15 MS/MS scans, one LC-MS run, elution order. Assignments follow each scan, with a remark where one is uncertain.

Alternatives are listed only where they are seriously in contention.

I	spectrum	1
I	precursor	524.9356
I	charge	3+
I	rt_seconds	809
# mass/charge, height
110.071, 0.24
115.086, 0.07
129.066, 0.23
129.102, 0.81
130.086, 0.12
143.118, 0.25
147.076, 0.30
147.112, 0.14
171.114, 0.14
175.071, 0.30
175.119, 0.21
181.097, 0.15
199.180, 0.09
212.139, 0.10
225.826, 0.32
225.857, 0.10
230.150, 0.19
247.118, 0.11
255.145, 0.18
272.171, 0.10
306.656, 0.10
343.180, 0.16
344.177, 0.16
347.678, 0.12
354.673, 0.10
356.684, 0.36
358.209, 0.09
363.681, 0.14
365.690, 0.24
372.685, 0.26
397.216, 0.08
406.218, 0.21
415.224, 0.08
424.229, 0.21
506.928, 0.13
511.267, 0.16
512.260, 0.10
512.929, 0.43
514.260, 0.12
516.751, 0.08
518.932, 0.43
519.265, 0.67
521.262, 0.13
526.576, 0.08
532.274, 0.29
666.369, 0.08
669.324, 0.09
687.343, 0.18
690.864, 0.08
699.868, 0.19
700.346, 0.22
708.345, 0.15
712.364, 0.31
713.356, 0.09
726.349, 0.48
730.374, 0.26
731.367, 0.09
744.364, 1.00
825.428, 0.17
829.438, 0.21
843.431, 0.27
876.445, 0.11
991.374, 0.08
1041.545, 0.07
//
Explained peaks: 744.36 y8; 519.27 precursor-NH3^3; 726.35 y8-H2O; 518.93 precursor-H2O^3; 356.68 b7-H2O^2; 712.36 b7-H2O; 175.07 b2; 147.08 a2; 532.27 b5; 843.43 y9; 730.37 b7; 372.69 y8^2; 365.69 b7^2; 175.12 y1; 424.23 y4-H2O; 829.44 b8; 406.22 b8-H2O^2; 230.15 int TK; 699.87 y14^2; 255.15 y2-NH3; 687.34 y7; 825.43 y9-H2O; 344.18 y7^2; 511.27 y5-H2O; 181.10 int T(-h2o)P; 363.68 y8-H2O^2; 514.26 b5-H2O; 306.66 b6-NH3^2; 212.14 int TK-H2O; 272.17 y2; 512.26 y11-H2O^2; 358.21 int TKQ; 690.86 y14-H2O^2; 415.22 b8^2
Call: SSTKQPTVGGTSST(-h2o)PR
How sure: 15%
Next best: SSTKQPTVGGTSS(-h2o)TPR, probability 10%; SSTKQPTVGGTS(-h2o)STPR, probability 5%; SSTKQPTVGGT(-h2o)SSTPR, probability 5%; something else, probability 65%
The site of the modification is ambiguous.

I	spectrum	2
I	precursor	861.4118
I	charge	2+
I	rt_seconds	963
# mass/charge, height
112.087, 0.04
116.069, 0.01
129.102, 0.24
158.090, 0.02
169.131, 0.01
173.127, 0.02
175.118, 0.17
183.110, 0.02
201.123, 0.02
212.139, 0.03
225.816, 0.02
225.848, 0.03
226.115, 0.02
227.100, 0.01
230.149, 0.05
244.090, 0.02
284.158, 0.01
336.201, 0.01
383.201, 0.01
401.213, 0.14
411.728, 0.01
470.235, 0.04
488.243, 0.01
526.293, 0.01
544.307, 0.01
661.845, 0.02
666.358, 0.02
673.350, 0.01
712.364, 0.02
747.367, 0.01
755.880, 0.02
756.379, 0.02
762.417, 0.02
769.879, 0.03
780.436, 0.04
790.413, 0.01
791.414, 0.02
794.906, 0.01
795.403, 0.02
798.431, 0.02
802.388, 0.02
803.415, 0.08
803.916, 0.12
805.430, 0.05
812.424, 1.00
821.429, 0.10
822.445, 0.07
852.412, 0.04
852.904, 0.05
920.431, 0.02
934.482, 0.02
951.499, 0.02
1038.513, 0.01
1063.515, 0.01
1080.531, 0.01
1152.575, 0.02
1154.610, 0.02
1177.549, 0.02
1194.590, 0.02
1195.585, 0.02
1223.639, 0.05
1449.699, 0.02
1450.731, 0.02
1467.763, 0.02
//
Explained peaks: 812.42 precursor-H3PO4^2; 175.12 y1; 401.21 y3; 230.15 int TK; 852.90 precursor-NH3^2; 1223.64 b11-H3PO4; 470.24 y4-H3PO4; 112.09 immonium R-NH3; 852.41 precursor-H2O^2; 212.14 int TK-H2O; 802.39 b7; 1195.59 y10-H3PO4 isotope; 1154.61 b10; 756.38 y13-H3PO4^2 isotope; 755.88 y13-H3PO4^2; 920.43 y7; 173.13 a2; 951.50 y8-H3PO4; 712.36 y12-H3PO4^2; 661.85 y11-H3PO4^2; 1194.59 y10-H3PO4; 201.12 b2; 183.11 b2-H2O; 158.09 y1-NH3; 244.09 int NE; 284.16 b3-H2O; 227.10 int EP; 673.35 b6; 411.73 y7-H3PO4^2; 544.31 b5; 1080.53 y9-H3PO4; 383.20 y3-H2O; 526.29 b5-H2O
Call: ISTKNEEPVRS(ph)PER
How sure: 98%
Next best: none in contention

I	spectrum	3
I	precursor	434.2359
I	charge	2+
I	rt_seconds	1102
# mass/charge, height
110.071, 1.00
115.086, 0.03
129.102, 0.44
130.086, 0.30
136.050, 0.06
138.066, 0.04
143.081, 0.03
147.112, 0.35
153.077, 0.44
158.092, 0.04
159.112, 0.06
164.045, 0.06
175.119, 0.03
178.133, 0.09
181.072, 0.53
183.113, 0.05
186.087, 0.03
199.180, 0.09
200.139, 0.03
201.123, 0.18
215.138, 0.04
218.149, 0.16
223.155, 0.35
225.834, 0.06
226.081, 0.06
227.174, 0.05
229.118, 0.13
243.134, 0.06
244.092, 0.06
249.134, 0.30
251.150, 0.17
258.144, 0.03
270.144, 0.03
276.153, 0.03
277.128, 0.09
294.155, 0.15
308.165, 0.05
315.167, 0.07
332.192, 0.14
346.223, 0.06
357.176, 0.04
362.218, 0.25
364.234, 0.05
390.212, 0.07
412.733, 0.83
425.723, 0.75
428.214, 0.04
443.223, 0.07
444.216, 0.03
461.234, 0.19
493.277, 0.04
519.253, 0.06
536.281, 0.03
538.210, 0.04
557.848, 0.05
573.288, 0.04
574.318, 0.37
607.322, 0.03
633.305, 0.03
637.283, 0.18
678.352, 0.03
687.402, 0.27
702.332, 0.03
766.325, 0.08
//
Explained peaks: 110.07 immonium H; 425.72 precursor-NH3^2; 181.07 b1; 129.10 y1-H2O; 153.08 a1; 574.32 y5; 147.11 y1; 130.09 y1-NH3; 687.40 y6; 461.23 y4; 201.12 y2-NH3; 218.15 y2; 294.16 b2; 332.19 y3; 199.18 int II-CO; 315.17 y3-NH3; 443.22 y4-H2O; 243.13 int IE; 244.09 int EN; 226.08 int EN-H2O; 227.17 int II; 158.09 int NA-CO; 357.18 int IEN; 428.21 int IENA; 215.14 int IE-CO; 200.14 y2-H2O; 536.28 b4; 186.09 int NA
Call: (carb)-HIIENAK
How sure: 90%
Next best: none in contention

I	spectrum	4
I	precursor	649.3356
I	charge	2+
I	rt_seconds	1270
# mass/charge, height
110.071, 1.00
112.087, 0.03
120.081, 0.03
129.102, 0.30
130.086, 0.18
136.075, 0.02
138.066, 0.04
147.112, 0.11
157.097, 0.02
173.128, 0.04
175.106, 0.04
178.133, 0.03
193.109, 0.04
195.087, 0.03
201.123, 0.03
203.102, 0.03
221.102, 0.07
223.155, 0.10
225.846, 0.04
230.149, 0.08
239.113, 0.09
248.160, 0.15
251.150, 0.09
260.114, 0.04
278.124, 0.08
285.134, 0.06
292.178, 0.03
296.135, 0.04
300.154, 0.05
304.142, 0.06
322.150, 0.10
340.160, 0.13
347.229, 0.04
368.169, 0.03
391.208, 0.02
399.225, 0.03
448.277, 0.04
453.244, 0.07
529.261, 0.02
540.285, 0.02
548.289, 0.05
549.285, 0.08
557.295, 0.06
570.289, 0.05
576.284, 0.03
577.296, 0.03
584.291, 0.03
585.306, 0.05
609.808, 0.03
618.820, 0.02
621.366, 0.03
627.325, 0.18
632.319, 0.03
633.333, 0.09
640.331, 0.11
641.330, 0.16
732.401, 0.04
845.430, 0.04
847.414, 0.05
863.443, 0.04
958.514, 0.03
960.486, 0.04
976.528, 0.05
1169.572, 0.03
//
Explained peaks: none made
Call: not identified

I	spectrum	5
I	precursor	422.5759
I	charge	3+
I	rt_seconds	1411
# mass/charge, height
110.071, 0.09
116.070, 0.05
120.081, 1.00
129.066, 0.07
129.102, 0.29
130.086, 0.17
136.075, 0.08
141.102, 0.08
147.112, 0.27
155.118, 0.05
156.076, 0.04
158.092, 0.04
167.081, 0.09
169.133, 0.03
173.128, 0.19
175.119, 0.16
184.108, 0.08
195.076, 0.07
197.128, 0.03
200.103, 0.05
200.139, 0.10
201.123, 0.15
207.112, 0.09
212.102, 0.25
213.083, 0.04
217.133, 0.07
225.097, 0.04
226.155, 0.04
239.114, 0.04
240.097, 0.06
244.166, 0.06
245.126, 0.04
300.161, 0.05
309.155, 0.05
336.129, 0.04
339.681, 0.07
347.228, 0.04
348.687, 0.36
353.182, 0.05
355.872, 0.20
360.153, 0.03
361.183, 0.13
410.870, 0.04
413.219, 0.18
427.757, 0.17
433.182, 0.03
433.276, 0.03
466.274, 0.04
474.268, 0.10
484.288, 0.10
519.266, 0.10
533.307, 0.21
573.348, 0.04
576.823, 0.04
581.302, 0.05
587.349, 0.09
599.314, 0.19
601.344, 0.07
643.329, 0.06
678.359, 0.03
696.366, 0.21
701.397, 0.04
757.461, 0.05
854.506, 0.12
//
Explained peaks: 129.10 y1-H2O; 147.11 y1; 533.31 y9^2; 355.87 y9^3; 173.13 a2; 130.09 y1-NH3; 427.76 y7^2; 201.12 b2; 854.51 y7; 309.16 int PNP; 757.46 y6; 576.82 y10^2; 433.28 y3
Call: LSPNPPNLTK(cam)K
How sure: 75%
Next best: something else, probability 25%

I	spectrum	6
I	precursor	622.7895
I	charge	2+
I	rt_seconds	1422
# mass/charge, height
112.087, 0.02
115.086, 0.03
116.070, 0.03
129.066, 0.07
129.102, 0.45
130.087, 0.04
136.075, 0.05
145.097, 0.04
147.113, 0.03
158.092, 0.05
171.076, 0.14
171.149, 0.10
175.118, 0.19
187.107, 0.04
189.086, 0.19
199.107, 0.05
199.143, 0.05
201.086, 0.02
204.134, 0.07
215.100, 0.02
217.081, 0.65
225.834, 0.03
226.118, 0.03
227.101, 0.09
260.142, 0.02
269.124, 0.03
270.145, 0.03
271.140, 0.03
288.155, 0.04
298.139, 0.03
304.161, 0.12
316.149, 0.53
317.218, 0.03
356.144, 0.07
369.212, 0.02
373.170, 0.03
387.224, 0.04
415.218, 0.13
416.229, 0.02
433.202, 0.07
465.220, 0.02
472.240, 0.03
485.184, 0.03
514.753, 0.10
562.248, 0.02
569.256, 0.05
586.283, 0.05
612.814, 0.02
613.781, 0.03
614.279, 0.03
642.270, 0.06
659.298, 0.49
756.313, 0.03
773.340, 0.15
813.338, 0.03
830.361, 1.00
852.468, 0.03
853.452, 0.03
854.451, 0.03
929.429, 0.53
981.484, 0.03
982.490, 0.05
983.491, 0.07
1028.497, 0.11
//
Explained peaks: 830.36 y7; 217.08 b2; 316.15 b3; 929.43 y8; 659.30 y5; 175.12 y1; 189.09 a2; 773.34 y6; 415.22 b4; 304.16 y2; 1028.50 y9; 171.15 int VV-CO; 514.75 y9^2; 227.10 int PE; 356.14 int PEE; 433.20 y3; 642.27 y5-NH3; 199.14 int VV; 586.28 b6; 158.09 y1-NH3; 199.11 int PE-CO; 569.26 b6-NH3; 288.16 a3; 187.11 int DV-CO; 387.22 a4; 614.28 precursor-NH3^2; 271.14 int VGN; 472.24 b5; 613.78 precursor-H2O^2; 813.34 y7-NH3; 269.12 int GNP; 485.18 int PEEE; 298.14 b3-H2O; 756.31 y6-NH3; 465.22 y8^2; 112.09 immonium R-NH3; 215.10 int DV; 562.25 y4
Call: TDVVGNPEEER
How sure: 99%
Next best: none in contention

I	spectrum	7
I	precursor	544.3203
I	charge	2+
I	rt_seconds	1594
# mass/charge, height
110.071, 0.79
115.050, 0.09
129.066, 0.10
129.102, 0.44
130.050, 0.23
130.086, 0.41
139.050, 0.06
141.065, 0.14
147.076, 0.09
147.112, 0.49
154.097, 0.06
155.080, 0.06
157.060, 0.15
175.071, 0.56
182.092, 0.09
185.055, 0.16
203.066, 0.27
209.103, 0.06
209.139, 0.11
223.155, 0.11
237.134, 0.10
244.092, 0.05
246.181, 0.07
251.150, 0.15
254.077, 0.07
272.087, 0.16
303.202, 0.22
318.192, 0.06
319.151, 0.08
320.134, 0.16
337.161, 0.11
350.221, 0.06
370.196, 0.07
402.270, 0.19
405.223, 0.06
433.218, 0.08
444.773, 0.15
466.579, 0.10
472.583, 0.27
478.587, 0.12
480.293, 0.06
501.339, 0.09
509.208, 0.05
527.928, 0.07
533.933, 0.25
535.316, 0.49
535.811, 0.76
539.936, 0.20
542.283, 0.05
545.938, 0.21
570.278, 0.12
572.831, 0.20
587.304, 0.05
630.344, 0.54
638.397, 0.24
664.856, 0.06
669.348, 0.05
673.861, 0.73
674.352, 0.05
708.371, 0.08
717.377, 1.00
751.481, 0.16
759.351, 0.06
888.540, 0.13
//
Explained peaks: 110.07 immonium H; 535.81 precursor-NH3^2; 535.32 precursor-H2O^2; 147.11 y1; 129.10 y1-H2O; 130.09 y1-NH3; 638.40 y6; 303.20 y3; 402.27 y4; 751.48 y7; 320.13 b3-NH3; 444.77 y8^2; 888.54 y8; 570.28 b5-NH3; 337.16 b3; 501.34 y5; 182.09 b2-H2O; 319.15 b3-H2O; 433.22 b4-NH3; 246.18 y2; 350.22 int IHV; 480.29 y9^2; 587.30 b5; 669.35 b6-NH3
Call: QAHIHVVGVK
How sure: 99%
Next best: none in contention

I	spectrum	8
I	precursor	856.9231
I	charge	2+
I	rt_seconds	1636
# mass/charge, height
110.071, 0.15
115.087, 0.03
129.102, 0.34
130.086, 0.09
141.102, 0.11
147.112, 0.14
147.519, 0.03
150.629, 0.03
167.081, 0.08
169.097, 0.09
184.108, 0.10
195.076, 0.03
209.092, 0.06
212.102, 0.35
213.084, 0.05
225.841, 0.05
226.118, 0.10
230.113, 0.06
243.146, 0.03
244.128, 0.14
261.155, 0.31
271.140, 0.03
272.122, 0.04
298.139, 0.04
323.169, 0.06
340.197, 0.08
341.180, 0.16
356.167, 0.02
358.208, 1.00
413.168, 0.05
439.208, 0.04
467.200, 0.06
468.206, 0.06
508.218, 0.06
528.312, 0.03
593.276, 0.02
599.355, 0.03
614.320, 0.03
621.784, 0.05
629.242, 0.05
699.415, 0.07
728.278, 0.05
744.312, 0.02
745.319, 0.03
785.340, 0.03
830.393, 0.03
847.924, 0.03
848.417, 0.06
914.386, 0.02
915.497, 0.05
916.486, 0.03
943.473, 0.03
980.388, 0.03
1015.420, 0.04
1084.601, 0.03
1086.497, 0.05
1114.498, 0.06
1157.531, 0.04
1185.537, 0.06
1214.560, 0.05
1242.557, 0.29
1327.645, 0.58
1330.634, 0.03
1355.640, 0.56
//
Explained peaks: 358.21 y3; 1327.65 a13; 1355.64 b13; 212.10 int PN; 129.10 y1-H2O; 261.16 y2; 1242.56 b12; 341.18 y3-NH3; 147.11 y1; 244.13 y2-NH3; 141.10 a2; 184.11 int PN-CO; 130.09 y1-NH3; 169.10 b2; 340.20 y3-H2O; 1114.50 b10; 508.22 b9^2; 1185.54 b11; 848.42 precursor-NH3^2; 621.78 b12^2; 413.17 b4; 1214.56 a12; 1086.50 a10; 629.24 b6; 298.14 b3; 528.31 y5; 243.15 y2-H2O; 847.92 precursor-H2O^2; 599.36 y6; 785.34 b7; 1084.60 y10; 593.28 b11^2; 914.39 b8
Call: PAEDTDRETVAGIPNK
How sure: 99%
Next best: none in contention

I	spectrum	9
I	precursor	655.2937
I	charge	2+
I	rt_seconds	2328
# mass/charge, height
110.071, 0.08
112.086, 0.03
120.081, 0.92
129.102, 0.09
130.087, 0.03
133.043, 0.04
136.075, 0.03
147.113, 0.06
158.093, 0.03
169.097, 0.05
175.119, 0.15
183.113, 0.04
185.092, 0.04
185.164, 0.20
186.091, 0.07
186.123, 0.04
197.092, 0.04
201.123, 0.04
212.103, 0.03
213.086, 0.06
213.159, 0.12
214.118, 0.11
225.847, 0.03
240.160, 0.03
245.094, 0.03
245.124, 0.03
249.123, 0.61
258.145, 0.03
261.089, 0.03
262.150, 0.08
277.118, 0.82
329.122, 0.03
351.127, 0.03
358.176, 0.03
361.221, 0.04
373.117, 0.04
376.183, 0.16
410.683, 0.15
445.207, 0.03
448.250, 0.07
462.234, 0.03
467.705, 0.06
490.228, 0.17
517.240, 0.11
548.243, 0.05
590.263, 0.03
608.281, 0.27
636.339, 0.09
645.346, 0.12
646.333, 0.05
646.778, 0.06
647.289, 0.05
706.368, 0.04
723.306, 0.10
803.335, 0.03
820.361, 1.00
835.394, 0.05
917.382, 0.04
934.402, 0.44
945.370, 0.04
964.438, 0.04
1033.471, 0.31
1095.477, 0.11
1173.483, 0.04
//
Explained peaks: 820.36 y7; 120.08 immonium F; 277.12 b2; 249.12 a2; 934.40 y8; 1033.47 y9; 608.28 y5; 490.23 b4; 376.18 b3; 410.68 y7^2; 175.12 y1; 517.24 y9^2; 214.12 int VN; 723.31 y6; 262.15 y2; 448.25 y4; 646.78 precursor-NH3^2; 213.09 int PD; 467.71 y8^2; 917.38 y8-NH3; 361.22 y3; 185.09 int PD-CO; 373.12 int PDC(cam); 186.12 int VN-CO; 133.04 immonium C(cam); 245.12 y2-NH3; 462.23 a4; 158.09 y1-NH3; 212.10 int NP; 112.09 immonium R-NH3; 803.34 y7-NH3; 358.18 b3-H2O
Call: FEVNPDC(cam)SVSR
How sure: 99%
Next best: none in contention

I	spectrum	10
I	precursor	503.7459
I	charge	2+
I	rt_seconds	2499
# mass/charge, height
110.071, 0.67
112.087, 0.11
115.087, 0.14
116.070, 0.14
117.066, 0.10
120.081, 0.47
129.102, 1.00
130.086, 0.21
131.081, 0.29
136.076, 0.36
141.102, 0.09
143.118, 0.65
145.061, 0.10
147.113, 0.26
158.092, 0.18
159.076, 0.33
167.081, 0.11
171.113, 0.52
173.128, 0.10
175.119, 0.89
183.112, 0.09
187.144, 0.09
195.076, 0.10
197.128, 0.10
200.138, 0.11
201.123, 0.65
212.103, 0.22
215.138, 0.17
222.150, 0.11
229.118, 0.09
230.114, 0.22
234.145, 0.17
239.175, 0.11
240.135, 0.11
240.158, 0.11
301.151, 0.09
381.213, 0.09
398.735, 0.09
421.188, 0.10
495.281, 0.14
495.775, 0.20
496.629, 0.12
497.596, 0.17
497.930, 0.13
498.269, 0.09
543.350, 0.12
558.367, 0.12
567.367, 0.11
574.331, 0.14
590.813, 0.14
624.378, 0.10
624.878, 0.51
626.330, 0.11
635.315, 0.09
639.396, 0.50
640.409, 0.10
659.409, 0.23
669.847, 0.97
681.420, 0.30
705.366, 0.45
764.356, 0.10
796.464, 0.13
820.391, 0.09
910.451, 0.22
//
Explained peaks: 175.12 y1; 158.09 y1-NH3; 215.14 a2; 112.09 immonium R-NH3; 421.19 y3; 764.36 y6; 635.32 y5
Call: ELETIMDR
How sure: 55%
Next best: something else, probability 45%

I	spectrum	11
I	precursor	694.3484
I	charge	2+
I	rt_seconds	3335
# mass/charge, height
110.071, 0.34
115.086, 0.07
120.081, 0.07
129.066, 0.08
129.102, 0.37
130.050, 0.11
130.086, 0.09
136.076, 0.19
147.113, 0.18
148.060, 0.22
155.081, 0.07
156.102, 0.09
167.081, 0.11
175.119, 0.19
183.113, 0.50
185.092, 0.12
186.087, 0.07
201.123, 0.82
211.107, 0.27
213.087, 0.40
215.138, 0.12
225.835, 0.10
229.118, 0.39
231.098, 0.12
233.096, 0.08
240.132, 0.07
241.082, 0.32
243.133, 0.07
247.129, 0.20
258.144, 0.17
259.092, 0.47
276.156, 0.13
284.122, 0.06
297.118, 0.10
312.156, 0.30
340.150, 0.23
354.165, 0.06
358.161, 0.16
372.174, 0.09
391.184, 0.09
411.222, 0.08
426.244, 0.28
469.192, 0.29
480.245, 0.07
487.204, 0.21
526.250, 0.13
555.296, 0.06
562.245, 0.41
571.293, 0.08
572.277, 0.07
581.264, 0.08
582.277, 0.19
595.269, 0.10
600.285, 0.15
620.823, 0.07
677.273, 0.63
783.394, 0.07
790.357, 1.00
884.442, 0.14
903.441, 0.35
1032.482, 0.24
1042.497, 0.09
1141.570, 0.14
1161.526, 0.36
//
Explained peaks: none made
Call: no peptide assigned

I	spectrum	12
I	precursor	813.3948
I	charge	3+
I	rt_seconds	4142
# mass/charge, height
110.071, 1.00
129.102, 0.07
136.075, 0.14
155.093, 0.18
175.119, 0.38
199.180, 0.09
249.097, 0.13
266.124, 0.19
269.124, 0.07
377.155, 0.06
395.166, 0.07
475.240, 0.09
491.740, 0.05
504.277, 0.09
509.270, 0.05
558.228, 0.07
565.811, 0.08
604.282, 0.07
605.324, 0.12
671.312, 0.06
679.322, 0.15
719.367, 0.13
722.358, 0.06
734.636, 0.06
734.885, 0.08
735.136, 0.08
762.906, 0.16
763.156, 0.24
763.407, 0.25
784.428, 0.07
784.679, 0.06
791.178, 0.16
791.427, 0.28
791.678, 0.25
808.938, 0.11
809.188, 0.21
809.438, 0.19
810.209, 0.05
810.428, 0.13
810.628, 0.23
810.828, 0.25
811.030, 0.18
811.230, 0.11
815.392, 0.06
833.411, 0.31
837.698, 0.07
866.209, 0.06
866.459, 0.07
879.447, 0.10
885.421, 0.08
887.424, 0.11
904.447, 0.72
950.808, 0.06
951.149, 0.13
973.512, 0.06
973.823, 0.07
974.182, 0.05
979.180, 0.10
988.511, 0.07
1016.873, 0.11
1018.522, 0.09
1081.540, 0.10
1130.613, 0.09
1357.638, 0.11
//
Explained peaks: 110.07 immonium H; 175.12 y1; 679.32 y11^2; 136.08 immonium Y; 1357.64 y11; 1081.54 b10; 885.42 b8; 269.12 int PGN; 722.36 b7; 491.74 b9^2
Call: NNASHVVYPVPGNLEEEEWVR
How sure: 45%
Next best: something else, probability 55%

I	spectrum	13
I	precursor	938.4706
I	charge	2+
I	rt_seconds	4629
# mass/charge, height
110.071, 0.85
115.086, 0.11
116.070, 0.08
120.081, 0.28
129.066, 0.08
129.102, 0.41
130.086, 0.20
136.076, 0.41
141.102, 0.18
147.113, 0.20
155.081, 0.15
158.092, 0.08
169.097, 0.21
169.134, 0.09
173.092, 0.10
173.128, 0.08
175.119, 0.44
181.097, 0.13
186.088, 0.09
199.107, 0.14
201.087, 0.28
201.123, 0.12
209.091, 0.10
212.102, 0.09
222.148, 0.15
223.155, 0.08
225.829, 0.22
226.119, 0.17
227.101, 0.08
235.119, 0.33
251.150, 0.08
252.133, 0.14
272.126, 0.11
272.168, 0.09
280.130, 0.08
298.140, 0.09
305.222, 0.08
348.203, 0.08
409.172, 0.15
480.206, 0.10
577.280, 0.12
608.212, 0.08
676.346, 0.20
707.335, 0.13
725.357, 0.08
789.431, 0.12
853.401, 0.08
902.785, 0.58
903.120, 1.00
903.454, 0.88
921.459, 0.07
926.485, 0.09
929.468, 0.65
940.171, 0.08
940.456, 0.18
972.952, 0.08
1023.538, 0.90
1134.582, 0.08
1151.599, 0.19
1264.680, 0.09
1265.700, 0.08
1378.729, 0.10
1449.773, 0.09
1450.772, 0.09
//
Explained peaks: 1023.54 y8; 110.07 immonium H; 929.47 precursor-H2O^2; 175.12 y1; 676.35 y5; 1151.60 y9; 409.17 b4-H2O; 199.11 a2; 707.34 b7-H2O; 577.28 y4; 789.43 y6; 272.13 int AEA; 209.09 b2-H2O; 1378.73 y11; 480.21 b5-H2O; 298.14 b3; 1264.68 y10; 1450.77 y12 isotope; 1449.77 y12; 926.49 y7; 158.09 y1-NH3; 725.36 b7; 853.40 b8; 348.20 int PHI; 227.10 b2; 280.13 b3-H2O; 1134.58 y9-NH3
Call: EPAEANLQPHIVC(cam)IER
How sure: 99%
Next best: none in contention

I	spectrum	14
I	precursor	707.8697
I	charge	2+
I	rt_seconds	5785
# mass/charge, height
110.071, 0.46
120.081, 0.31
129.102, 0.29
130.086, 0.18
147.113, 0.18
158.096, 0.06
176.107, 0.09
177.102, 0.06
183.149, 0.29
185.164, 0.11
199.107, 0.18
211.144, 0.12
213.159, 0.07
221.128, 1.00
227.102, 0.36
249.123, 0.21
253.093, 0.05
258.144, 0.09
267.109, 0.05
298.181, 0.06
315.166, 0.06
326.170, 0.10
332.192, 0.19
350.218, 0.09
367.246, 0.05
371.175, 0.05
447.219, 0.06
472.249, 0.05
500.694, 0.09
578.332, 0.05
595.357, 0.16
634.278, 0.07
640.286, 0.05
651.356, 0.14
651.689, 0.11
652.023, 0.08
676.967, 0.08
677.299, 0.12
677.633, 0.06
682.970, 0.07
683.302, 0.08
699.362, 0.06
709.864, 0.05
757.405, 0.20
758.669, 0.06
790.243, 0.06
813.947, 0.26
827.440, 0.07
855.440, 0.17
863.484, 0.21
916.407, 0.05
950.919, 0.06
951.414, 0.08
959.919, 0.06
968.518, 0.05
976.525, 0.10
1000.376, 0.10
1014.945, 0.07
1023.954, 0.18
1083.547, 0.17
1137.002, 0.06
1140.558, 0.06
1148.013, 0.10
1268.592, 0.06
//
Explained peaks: 183.15 a2; 129.10 y1-H2O; 332.19 y3; 147.11 y1; 130.09 y1-NH3; 855.44 b7; 1083.55 b9; 595.36 b5; 211.14 b2; 258.14 y2-NH3; 350.22 b3-NH3; 827.44 a7; 1140.56 b10; 699.36 precursor-NH3^2; 447.22 y4; 315.17 y3-NH3; 968.52 b8; 578.33 b5-NH3; 367.25 b3
Call: PIRLDMEIDGQK
How sure: 99%
Next best: none in contention

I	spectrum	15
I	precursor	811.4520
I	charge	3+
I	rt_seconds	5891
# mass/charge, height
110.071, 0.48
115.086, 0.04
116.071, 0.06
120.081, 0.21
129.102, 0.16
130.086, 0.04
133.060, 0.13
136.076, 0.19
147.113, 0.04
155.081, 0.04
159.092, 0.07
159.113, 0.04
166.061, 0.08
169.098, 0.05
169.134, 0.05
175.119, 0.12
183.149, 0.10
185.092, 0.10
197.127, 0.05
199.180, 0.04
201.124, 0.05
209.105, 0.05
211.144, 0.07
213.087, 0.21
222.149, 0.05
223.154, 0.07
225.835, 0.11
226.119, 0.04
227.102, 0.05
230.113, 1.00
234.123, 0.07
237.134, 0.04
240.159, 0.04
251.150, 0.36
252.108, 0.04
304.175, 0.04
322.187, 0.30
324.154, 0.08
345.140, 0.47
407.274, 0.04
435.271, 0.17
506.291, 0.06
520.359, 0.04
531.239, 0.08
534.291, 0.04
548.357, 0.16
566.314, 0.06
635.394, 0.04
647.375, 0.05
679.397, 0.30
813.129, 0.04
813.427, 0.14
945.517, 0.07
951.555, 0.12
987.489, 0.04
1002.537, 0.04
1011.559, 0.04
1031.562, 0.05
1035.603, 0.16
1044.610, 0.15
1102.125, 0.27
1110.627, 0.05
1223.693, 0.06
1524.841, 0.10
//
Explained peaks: 230.11 y2; 110.07 immonium H; 345.14 y3; 251.15 b2; 322.19 b3; 679.40 b6; 1102.13 b20^2; 213.09 y2-NH3; 435.27 b4; 1035.60 b19-H2O^2; 548.36 b5; 1044.61 b19^2; 133.06 y1; 951.56 b17^2; 183.15 int PI-CO; 324.15 int PPE; 531.24 y5; 211.14 int PI; 223.15 a2; 201.12 int IS; 227.10 int PE; 647.38 int PPEPII; 209.11 int HA; 252.11 int NH; 520.36 a5; 1002.54 b9; 304.18 b3-H2O; 534.29 int PPEPI; 237.13 int HV; 407.27 a4
Call: LHALLMPPEPIIINHVISVDPN
How sure: 90%
Next best: none in contention

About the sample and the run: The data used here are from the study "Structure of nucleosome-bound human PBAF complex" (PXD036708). In terms of species, the sample is from Homo sapiens. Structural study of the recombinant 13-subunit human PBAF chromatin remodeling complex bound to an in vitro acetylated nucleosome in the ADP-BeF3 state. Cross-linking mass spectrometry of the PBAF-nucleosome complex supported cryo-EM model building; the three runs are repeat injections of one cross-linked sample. Sample details: strain: Expi293F; material: purified recombinant PBAF complex bound to acetylated nucleosome; treatment: DSS cross-linking with ADP-BeF3. The protease used was trypsin. Fragmentation: HCD; instrument: Q Exactive.